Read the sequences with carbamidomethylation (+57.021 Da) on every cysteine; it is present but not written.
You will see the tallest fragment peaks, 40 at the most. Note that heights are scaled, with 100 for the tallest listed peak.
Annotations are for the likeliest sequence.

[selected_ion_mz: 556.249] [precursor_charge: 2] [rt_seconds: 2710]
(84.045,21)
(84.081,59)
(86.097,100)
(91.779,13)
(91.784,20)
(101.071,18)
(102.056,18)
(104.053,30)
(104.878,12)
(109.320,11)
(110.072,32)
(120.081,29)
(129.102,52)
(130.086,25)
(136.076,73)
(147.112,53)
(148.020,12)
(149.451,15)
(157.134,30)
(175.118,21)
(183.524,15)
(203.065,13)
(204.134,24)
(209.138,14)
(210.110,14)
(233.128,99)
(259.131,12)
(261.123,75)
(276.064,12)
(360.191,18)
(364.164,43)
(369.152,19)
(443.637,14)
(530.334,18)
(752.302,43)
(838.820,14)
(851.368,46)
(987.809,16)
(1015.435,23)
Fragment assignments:
m/z 84.08: immonium K-NH3
m/z 86.10: immonium L/I
m/z 129.10: y1-H2O
m/z 130.09: y1-NH3
m/z 136.08: immonium Y
m/z 147.11: y1
m/z 204.13: y2
m/z 233.13: a2
m/z 261.12: b2
m/z 276.06: int CD
m/z 360.19: b3
m/z 364.16: y3
m/z 752.30: y6
m/z 851.37: y7
Plausible peptides:
- PYVCDICGK | 98%
Formula: C47H74N12O15S2
Share of listed intensity explained: 61%
Cleavages seen: 5 of 8
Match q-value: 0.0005

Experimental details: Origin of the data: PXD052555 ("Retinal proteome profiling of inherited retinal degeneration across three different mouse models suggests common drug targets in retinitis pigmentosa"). organism=Mus musculus. Conditions of this sample: material: retina; genotype: wild type; health: healthy; time: postnatal day 38; setting: dark rearing to postnatal day 28, then cyclic light rearing for 9 days; sex: male. The digestion used trypsin. Fragmentation: HCD; instrument: Q Exactive.